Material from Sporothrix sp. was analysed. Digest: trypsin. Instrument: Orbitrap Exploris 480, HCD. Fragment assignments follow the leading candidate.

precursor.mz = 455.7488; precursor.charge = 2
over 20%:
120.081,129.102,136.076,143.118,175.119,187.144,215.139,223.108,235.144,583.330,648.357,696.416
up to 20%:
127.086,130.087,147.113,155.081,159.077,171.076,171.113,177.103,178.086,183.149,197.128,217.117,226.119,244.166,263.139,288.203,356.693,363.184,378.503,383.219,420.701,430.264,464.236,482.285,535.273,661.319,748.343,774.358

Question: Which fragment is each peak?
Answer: 147.113: y1; 363.184: y3; 464.236: y4; 535.273: y5; 648.357: y6; 263.139: b2; 129.102: y1-H2O; 130.087: y1-NH3; 235.144: a2; 136.076: immonium Y

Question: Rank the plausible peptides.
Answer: YVIATSEK
Probability correct: 99%